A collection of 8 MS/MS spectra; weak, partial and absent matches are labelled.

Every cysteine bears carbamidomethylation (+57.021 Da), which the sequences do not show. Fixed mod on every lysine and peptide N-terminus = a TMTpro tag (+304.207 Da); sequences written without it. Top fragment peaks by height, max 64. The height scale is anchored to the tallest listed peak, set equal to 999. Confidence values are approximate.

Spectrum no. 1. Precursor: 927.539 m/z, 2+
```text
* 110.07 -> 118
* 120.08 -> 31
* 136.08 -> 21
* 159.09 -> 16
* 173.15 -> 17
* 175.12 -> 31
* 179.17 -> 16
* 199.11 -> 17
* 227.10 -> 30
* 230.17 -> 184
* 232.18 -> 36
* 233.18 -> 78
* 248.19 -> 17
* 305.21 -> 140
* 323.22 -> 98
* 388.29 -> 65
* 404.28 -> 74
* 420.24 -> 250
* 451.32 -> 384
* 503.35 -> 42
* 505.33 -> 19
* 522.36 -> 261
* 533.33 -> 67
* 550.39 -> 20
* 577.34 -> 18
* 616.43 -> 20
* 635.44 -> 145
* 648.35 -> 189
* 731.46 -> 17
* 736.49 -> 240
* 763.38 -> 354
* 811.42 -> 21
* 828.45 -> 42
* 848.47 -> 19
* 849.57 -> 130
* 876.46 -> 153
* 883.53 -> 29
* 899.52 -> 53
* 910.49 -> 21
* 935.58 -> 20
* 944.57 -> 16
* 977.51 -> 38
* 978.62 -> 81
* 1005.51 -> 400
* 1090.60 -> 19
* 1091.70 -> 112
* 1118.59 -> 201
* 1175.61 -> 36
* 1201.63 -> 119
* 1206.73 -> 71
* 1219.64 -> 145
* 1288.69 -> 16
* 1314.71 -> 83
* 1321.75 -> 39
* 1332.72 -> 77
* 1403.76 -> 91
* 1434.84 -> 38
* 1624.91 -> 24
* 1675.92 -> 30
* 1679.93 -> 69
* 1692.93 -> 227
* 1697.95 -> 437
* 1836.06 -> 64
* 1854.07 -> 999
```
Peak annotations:
| m/z | ion |
|---|---|
| 451.32 | y1 |
| 522.36 | y2 |
| 635.44 | y3 |
| 736.49 | y4 |
| 849.57 | y5 |
| 978.62 | y6 |
| 1091.70 | y7 |
| 1206.73 | y8 |
| 1321.75 | y9 |
| 1434.84 | y10 |
| 420.24 | b1 |
| 533.33 | b2 |
| 648.35 | b3 |
| 763.38 | b4 |
| 876.46 | b5 |
| 1005.51 | b6 |
| 1118.59 | b7 |
| 1219.64 | b8 |
| 1332.72 | b9 |
| 1403.76 | b10 |
| 1201.63 | b8-H2O |
| 1314.71 | b9-H2O |
| 505.33 | a2 |
| 848.47 | a5 |
| 977.51 | a6 |
| 1090.60 | a7 |
| 1854.07 | prec |
| 305.21 | intact tag |
Interpretation: DIDDLEITLAK
Chance of being right: 0.50
Could also be: DIDDLELTLAK [0.50]
The sequence fits with Ile and with Leu.
Observed mass: 1853.063 Da

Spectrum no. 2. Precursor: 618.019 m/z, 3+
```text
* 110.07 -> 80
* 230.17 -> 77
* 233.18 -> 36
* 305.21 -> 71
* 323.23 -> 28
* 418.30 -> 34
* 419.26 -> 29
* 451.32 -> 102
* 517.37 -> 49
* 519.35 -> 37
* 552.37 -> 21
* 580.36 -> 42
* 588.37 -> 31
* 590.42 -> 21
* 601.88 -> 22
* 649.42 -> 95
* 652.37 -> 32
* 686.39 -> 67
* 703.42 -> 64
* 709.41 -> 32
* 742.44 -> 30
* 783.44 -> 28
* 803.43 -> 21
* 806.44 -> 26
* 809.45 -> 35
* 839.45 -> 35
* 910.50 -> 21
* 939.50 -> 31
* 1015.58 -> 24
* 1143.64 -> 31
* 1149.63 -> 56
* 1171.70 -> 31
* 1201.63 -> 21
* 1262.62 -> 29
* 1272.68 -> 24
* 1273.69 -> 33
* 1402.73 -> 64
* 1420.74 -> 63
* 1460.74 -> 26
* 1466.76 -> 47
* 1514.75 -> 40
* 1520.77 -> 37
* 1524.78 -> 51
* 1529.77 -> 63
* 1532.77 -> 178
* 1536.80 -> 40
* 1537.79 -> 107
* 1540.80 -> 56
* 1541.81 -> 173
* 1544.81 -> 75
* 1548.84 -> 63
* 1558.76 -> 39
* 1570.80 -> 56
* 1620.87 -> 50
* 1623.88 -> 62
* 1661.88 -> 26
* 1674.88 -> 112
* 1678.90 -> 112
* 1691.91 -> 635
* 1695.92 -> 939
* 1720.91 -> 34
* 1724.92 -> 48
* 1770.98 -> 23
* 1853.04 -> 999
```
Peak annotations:
| m/z | ion |
|---|---|
| 451.32 | y1 |
| 580.36 | y2 |
| 709.41 | y3 |
| 939.50 | y5 |
| 1149.63 | y7 |
| 419.26 | b1 |
| 703.42 | b3 |
| 1143.64 | b7 |
| 1272.68 | b8 |
| 686.39 | b3-NH3 |
| 783.44 | b4-NH3 |
| 305.21 | intact tag |
| 1273.69 | b8 13C |
Interpretation: NQRPLTEEEK
Chance of being right: 0.90
Could also be: -
Mods: only the fixed ones | Share of listed intensity explained: 11% | Bond coverage: 6 of 9 | From protein: UBX domain-containing protein 1 isoform X1 (UBXN1, A0A9F2RAB9) | Species: Python bivittatus | Observed mass: 1851.035 Da | Order not shown by the fragments: Q2-R3, P4-L5, T6-E7

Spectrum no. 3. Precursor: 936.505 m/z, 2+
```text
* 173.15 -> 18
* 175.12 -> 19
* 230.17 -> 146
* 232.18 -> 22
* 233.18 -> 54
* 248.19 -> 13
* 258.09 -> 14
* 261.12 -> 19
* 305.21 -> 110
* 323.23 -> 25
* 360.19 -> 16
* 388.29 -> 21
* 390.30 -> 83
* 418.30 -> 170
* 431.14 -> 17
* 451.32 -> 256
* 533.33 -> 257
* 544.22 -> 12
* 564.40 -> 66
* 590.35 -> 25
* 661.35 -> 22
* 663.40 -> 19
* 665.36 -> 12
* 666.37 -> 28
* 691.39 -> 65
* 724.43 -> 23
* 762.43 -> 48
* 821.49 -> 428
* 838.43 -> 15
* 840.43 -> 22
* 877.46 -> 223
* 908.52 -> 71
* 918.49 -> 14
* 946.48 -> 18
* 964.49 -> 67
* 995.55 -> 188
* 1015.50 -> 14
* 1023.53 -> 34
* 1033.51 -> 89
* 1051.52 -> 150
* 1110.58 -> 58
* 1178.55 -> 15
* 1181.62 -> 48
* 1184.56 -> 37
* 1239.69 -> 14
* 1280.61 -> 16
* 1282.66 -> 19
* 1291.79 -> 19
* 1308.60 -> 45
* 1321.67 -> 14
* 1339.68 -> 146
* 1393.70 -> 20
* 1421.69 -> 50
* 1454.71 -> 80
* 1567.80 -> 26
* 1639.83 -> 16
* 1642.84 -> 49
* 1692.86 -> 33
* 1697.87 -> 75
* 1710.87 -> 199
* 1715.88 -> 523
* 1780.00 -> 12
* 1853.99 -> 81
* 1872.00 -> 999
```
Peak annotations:
| m/z | ion |
|---|---|
| 451.32 | y1 |
| 564.40 | y2 |
| 724.43 | y3 |
| 821.49 | y4 |
| 908.52 | y5 |
| 995.55 | y6 |
| 1110.58 | y7 |
| 1181.62 | y8 |
| 1282.66 | y9 |
| 1339.68 | y10 |
| 1454.71 | y11 |
| 418.30 | b1 |
| 533.33 | b2 |
| 590.35 | b3 |
| 691.39 | b4 |
| 762.43 | b5 |
| 877.46 | b6 |
| 964.49 | b7 |
| 1051.52 | b8 |
| 1308.60 | b10 |
| 1421.69 | b11 |
| 1321.67 | y10-H2O |
| 946.48 | b7-H2O |
| 1033.51 | b8-H2O |
| 390.30 | a1 |
| 663.40 | a4 |
| 1023.53 | a8 |
| 1280.61 | a10 |
| 1393.70 | a11 |
| 1872.00 | prec |
| 258.09 | int(PC) |
| 305.21 | intact tag |
Interpretation: IDGTADSSPCLK
Chance of being right: 0.99
Could also be: -
Mods: only the fixed ones | Share of listed intensity explained: 71% | Bond coverage: 11 of 11 | From protein: Ryanodine receptor 2 (RYR2, A0A9F5IKN2) | Species: Python bivittatus | Observed mass: 1870.995 Da | Order not shown by the fragments: none

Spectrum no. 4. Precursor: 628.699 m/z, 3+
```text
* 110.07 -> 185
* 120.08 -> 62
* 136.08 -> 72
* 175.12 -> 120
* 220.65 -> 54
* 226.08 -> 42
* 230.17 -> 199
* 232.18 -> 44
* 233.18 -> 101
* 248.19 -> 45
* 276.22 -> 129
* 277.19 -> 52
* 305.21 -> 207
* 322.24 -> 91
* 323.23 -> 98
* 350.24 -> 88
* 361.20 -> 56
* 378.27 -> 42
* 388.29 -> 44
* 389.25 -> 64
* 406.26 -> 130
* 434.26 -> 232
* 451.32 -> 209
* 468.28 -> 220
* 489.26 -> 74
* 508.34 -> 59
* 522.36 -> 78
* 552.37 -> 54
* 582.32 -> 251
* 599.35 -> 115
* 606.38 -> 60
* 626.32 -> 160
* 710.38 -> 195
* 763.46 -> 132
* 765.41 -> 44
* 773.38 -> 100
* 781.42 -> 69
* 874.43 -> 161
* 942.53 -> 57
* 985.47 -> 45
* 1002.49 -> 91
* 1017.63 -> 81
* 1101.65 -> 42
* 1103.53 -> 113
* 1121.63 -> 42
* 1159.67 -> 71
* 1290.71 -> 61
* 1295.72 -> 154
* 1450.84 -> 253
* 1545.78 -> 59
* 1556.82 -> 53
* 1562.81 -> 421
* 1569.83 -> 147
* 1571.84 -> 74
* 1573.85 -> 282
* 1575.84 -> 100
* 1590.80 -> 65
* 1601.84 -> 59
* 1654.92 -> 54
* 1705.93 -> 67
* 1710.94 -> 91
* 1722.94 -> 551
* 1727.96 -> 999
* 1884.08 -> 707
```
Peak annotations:
| m/z | ion |
|---|---|
| 451.32 | y1 |
| 508.34 | y2 |
| 763.46 | y5 |
| 1450.84 | y11 |
| 434.26 | b1 |
| 765.41 | b4 |
| 1121.63 | b7 |
| 406.26 | a1 |
| 1884.08 | prec |
| 136.08 | imm Y |
| 305.21 | intact tag |
Interpretation: EPYASLRPSAGK
Chance of being right: 0.90
Could also be: -
Mods: only the fixed ones | Share of listed intensity explained: 24% | Bond coverage: 5 of 11 | From protein: KN motif and ankyrin repeat domain-containing protein 2 (KANK2, A0A9F5N3A5) | Species: Python bivittatus | Observed mass: 1883.075 Da | Order not shown by the fragments: P2-A4, S5-R7, P8-A10

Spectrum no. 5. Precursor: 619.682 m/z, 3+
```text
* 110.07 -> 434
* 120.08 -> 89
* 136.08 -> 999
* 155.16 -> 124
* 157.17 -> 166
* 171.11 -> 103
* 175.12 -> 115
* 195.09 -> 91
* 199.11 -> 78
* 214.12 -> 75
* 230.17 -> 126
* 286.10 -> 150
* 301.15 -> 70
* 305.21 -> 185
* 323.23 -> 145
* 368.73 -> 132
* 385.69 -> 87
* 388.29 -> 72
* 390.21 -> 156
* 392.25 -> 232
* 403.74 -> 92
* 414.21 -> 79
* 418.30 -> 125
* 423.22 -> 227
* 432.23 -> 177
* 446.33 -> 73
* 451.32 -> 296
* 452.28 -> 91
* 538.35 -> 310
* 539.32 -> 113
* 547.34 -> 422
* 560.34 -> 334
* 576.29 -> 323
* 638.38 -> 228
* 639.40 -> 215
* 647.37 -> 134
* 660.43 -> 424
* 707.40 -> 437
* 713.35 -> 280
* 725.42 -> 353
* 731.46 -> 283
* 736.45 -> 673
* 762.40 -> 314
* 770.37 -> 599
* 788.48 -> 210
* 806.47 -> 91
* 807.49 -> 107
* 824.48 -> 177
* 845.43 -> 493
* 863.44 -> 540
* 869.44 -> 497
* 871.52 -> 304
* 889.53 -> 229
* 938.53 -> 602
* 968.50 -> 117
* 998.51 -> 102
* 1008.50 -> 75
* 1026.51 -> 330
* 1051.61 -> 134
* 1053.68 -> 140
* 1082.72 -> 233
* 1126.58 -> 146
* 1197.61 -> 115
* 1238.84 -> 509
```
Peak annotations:
| m/z | ion |
|---|---|
| 175.12 | y1 |
| 390.21 | y4 |
| 576.29 | y5 |
| 713.35 | y6 |
| 770.37 | y7 |
| 385.69 | y7²⁺ |
| 869.44 | y8 |
| 968.50 | y9 |
| 1126.58 | y11 |
| 1197.61 | y12 |
| 418.30 | b1 |
| 547.34 | b2 |
| 660.43 | b3 |
| 731.46 | b4 |
| 788.48 | b5 |
| 889.53 | b6 |
| 871.52 | b6-H2O |
| 725.42 | b11-H2O²⁺ |
| 110.07 | imm H |
| 305.21 | intact tag |
Interpretation: LEIAGTVVGHWAGSR
Chance of being right: 0.99
Could also be: -
Mods: only the fixed ones | Share of listed intensity explained: 35% | Bond coverage: 12 of 14 | From protein: Constitutive coactivator of PPAR-gamma-like protein 1 isoform X1 (FAM120A, A0A9F3QSX4) | Species: Python bivittatus | Observed mass: 1856.024 Da | Order not shown by the fragments: A12-S14

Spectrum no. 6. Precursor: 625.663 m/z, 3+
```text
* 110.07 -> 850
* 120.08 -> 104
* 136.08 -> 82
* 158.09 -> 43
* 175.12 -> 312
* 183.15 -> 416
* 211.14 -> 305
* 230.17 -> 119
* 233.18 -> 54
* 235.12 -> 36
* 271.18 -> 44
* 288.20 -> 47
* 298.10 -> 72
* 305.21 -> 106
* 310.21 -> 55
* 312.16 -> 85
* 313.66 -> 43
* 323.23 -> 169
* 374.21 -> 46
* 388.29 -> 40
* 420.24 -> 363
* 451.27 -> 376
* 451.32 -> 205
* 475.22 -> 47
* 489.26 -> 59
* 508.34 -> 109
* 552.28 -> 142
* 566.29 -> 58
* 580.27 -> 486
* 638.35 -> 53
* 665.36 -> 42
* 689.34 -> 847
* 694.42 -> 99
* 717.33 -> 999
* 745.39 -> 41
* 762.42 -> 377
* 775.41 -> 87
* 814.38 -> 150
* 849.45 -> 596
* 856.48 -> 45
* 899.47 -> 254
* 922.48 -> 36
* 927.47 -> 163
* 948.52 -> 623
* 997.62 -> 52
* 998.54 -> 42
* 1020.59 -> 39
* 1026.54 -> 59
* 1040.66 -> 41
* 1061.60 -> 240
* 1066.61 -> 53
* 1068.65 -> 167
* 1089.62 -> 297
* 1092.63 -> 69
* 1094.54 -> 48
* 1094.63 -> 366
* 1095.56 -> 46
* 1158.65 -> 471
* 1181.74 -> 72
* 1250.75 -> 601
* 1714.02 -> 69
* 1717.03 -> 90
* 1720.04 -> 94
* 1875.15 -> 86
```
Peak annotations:
| m/z | ion |
|---|---|
| 175.12 | y1 |
| 288.20 | y2 |
| 451.27 | y3 |
| 566.29 | y4 |
| 665.36 | y5 |
| 762.42 | y6 |
| 849.45 | y7 |
| 948.52 | y8 |
| 1061.60 | y9 |
| 1158.65 | y10 |
| 420.24 | b1 |
| 580.27 | b2 |
| 717.33 | b3 |
| 814.38 | b4 |
| 927.47 | b5 |
| 1026.54 | b6 |
| 158.09 | y1-NH3 |
| 271.18 | y2-NH3 |
| 745.39 | y6-NH3 |
| 1095.56 | b7-H2O |
| 552.28 | a2 |
| 689.34 | a3 |
| 899.47 | a5 |
| 998.54 | a6 |
| 183.15 | int(PL-CO) |
| 211.14 | int(PL) |
| 235.12 | int(HP) |
| 298.10 | int(CH) |
| 310.21 | int(PLV) |
| 312.16 | int(PVD) |
| 475.22 | int(PVDY) |
| 110.07 | imm H |
| 136.08 | imm Y |
| 305.21 | intact tag |
Interpretation: DCHPLVSPVDYLR
Chance of being right: 0.99
Could also be: -
Mods: only the fixed ones | Share of listed intensity explained: 72% | Bond coverage: 12 of 12 | From protein: IgGFc-binding protein-like (LOC103051109, A0A9F2R171) | Species: Python bivittatus | Observed mass: 1873.967 Da | Order not shown by the fragments: none

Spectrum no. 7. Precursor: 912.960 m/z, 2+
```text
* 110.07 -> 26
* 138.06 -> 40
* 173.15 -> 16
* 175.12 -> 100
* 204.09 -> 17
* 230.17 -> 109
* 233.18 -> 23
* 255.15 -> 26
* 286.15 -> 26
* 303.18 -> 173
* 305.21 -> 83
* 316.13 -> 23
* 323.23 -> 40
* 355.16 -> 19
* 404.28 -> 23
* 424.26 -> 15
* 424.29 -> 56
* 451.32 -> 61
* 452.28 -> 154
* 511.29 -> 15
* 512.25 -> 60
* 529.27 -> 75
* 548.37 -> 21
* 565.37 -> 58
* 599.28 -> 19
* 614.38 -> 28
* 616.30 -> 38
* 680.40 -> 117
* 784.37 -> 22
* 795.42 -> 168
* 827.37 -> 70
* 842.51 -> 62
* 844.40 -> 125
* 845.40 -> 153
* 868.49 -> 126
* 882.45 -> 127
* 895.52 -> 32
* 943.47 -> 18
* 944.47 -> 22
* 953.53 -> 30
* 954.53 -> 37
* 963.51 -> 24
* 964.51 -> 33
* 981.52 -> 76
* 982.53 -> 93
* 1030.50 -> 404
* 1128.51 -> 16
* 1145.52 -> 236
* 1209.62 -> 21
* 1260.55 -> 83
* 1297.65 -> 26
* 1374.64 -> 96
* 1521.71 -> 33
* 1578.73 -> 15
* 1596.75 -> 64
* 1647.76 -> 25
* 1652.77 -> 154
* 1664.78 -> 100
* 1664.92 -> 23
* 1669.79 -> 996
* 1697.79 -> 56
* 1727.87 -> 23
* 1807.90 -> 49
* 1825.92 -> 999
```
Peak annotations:
| m/z | ion |
|---|---|
| 175.12 | y1 |
| 303.18 | y2 |
| 529.27 | y4 |
| 616.30 | y5 |
| 844.40 | y7 |
| 943.47 | y8 |
| 1030.50 | y9 |
| 1145.52 | y10 |
| 1260.55 | y11 |
| 452.28 | b1 |
| 565.37 | b2 |
| 680.40 | b3 |
| 795.42 | b4 |
| 882.45 | b5 |
| 981.52 | b6 |
| 1209.62 | b8 |
| 286.15 | y2-NH3 |
| 512.25 | y4-NH3 |
| 599.28 | y5-NH3 |
| 827.37 | y7-NH3 |
| 1128.51 | y10-NH3 |
| 963.51 | b6-H2O |
| 424.29 | a1 |
| 953.53 | a6 |
| 316.13 | int(PMS) |
| 355.16 | int(PEQ) |
| 305.21 | intact tag |
| 944.47 | y8 13C |
| 982.53 | b6 13C |
Interpretation: FLDDSVPMSPEQR
Chance of being right: 0.99
Could also be: -
Mods: only the fixed ones | Share of listed intensity explained: 41% | Bond coverage: 10 of 12 | From protein: Uncharacterized protein LOC103054308 (LOC103054308, A0A9F2MXA2) | Species: Python bivittatus | Observed mass: 1823.905 Da | Order not shown by the fragments: P7-M8, P10-E11

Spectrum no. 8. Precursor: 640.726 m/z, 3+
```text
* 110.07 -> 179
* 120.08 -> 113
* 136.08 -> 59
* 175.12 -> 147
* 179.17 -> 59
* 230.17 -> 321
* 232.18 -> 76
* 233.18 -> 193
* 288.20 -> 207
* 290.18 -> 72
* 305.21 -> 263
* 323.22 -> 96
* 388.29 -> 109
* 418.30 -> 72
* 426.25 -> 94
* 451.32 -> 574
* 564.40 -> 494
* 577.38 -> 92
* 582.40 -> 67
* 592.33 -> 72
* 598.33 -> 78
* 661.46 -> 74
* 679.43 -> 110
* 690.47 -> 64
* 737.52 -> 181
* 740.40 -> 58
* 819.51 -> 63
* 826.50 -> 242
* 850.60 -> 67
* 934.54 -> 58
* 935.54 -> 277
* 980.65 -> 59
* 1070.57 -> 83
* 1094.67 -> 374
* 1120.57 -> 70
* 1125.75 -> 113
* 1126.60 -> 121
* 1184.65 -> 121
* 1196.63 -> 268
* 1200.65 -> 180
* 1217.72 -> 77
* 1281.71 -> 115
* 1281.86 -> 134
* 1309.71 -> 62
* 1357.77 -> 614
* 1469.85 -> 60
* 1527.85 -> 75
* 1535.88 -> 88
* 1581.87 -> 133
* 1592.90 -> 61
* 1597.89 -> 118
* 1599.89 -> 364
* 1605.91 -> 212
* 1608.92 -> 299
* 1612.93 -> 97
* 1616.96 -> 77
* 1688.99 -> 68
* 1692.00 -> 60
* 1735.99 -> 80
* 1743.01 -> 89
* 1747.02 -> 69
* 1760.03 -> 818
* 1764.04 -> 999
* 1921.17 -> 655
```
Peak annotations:
| m/z | ion |
|---|---|
| 451.32 | y1 |
| 564.40 | y2 |
| 679.43 | y3 |
| 826.50 | y4 |
| 1070.57 | y6 |
| 592.33 | y7²⁺ |
| 737.52 | b1 |
| 850.60 | b2 |
| 1094.67 | b4 |
| 1469.85 | b7 |
| 120.08 | imm F |
| 305.21 | intact tag |
Interpretation: KIEDFDIK
Chance of being right: 0.99
Could also be: -
Mods: only the fixed ones | Share of listed intensity explained: 23% | Bond coverage: 6 of 7 | From protein: Aspartyl/asparaginyl beta-hydroxylase isoform X5 (ASPH, A0A9F5J630) | Species: Python bivittatus | Observed mass: 1919.156 Da | Order not shown by the fragments: E3-D4

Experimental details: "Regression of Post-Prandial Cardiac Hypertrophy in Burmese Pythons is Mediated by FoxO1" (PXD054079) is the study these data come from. Origin (species): Python bivittatus. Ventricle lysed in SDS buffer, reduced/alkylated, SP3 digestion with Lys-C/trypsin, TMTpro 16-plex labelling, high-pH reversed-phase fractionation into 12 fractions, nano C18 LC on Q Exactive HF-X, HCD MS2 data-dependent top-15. Enzyme: trypsin. For these measurements the instrument was Q Exactive HF-X. These are deconvoluted peaks, so an ion of higher charge, the precursor included, can appear at its 1+ m/z.